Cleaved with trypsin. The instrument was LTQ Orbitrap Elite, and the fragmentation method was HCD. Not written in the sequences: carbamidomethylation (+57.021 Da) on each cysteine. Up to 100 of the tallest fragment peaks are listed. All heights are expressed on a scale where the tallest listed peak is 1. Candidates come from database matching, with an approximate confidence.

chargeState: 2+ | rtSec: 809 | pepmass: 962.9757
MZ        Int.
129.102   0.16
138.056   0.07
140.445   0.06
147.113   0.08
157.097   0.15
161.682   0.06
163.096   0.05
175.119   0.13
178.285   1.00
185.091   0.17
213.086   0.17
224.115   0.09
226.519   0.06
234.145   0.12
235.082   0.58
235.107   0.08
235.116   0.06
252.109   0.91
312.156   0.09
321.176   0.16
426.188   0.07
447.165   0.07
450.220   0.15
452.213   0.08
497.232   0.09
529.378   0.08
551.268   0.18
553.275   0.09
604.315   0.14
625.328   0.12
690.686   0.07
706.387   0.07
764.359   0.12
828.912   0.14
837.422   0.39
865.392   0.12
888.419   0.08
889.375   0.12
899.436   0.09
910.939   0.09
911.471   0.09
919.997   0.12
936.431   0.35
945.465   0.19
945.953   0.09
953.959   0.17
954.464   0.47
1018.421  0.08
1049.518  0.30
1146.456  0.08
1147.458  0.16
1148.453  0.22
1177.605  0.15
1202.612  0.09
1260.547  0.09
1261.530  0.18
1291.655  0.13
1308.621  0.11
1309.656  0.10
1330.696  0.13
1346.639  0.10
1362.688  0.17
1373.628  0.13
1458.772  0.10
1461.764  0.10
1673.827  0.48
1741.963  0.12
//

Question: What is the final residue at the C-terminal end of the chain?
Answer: R = arginine.

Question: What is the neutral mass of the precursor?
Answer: 1923.937 Da = 2 × (m/z − 1.00728).

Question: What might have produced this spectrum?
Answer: NHPDVANKLATCPFNAR (confidence 0.99)

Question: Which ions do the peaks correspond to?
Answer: y1 = 175.119, PD-CO internal = 185.091, PD internal = 213.086, a2 = 224.115, b2-NH3 = 235.082, HP internal = 235.116, b2 = 252.109, PDV internal = 312.156, b4-NH3 = 447.165, PDVAN internal = 497.232, y5 = 604.315, PDVANK internal = 625.328, y6 = 764.359, y15-NH3++ = 828.912, y15++ = 837.422, y7 = 865.392, y8 = 936.431, parent-H2O++ = 953.959, parent-NH3++ = 954.464, y9 = 1049.518, y10 = 1177.605, y11 = 1291.655, y12 = 1362.688, y13 = 1461.764, y15 = 1673.827

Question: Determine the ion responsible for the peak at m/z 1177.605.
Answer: m/z 1177.605 represents y10, namely the last 10 residues (KLATCPFNAR), charge 1+.

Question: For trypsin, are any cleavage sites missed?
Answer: Yes, 1; the enzyme did not cut after K8.

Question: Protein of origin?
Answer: Gametocyte-specific factor 1 (Gtsf1, Q9DAN6), residues 40 to 56.

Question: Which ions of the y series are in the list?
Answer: y1, y5, y6, y7, y8, y9, y10, y11, y12, y13 and y15.